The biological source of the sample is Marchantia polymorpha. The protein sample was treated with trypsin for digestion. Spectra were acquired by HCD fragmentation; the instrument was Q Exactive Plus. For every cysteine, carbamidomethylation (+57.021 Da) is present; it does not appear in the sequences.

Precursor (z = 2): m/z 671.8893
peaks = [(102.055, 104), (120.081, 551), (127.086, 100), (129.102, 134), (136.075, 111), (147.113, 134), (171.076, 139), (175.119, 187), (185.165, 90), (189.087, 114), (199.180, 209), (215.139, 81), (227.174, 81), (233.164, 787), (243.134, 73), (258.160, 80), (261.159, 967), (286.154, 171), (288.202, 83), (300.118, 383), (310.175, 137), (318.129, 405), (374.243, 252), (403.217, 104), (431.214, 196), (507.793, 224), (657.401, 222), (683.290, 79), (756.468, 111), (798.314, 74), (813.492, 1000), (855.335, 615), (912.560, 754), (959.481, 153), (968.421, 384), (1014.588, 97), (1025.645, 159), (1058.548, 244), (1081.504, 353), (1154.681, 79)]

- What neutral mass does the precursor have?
  M = (m/z − 1.00728) × 2 = 1341.764 Da.

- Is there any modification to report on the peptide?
  No reportable modification.

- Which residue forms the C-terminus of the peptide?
  R = arginine.

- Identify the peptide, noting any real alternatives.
  - TSEIVGVQQLLR - near certain

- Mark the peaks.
  immonium E (102.055) | b2-H2O (171.076) | y1 (175.119) | b2 (189.087) | y2 (288.202) | b3-H2O (300.118) | b3 (318.129) | a4 (403.217) | b4 (431.214) | y5 (657.401) | y6 (756.468) | y7 (813.492) | y8 (912.560) | y9 (1025.645) | y10 (1154.681)
Looks chimeric with: LFLIGDEDEYK (2+, m/z 671.33): y1 (147.113) | b2 (261.159) | y2 (310.175) | b3 (374.243) | y5 (683.290) | y6 (798.314) | y7 (855.335) | y8 (968.421) | y9 (1081.504)